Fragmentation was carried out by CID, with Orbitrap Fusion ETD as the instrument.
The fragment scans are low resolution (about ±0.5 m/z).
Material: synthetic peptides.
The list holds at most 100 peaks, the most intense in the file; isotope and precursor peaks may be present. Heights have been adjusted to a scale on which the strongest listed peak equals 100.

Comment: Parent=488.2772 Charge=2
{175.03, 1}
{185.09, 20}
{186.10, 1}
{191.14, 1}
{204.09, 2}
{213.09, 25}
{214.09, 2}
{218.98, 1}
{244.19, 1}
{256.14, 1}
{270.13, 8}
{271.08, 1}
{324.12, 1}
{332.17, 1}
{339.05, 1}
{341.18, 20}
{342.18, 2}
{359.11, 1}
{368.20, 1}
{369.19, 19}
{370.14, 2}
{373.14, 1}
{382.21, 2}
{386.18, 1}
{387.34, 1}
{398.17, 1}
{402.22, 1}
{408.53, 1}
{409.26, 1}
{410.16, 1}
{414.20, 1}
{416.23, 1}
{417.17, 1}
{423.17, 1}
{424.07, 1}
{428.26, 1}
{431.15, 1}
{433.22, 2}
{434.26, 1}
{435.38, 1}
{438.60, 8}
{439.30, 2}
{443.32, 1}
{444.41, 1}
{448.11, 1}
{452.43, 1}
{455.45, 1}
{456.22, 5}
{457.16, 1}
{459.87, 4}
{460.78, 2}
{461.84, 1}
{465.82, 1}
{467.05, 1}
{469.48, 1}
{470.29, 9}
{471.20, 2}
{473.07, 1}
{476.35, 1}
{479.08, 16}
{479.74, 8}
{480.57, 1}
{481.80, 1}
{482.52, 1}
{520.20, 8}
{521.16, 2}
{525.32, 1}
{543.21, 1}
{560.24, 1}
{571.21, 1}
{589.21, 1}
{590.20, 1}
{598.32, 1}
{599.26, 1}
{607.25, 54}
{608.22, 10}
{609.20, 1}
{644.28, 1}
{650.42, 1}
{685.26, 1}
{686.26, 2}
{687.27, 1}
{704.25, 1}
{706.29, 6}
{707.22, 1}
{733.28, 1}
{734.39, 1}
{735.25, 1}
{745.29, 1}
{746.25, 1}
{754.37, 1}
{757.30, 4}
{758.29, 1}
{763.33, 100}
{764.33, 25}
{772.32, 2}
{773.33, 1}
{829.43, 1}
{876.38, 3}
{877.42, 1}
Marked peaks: y4 = 433.22, y5 +S = 520.20, y6 +S = 607.25, y7 +V = 706.29, y8 +G = 763.33, y8^2 = 382.21, y9 +L = 876.38, y9^2 = 438.60, b2 +VL = 213.09, b3 +G = 270.13, b4 +V = 369.19, b5 +S = 456.22, b8 +STQ = 772.32, a2 = 185.09, a4 = 341.18, precursor-H2O^2 = 479.08, b4 M+1 = 370.14, y4 M+1 = 434.26, b5 M+1 = 457.16, y5 M+1 = 521.16, y6 M+1 = 608.22, y7 M+1 = 707.22, y8 M+1 = 764.33, b8 M+1 = 773.33, y9 M+1 = 877.42
Shortlist:
- VLGVSSTQGK (almost certain)
Mods: none
Formula: C41H74N12O15
Intensity explained: 78%
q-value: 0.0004
Specificity: one end was not made by the enzyme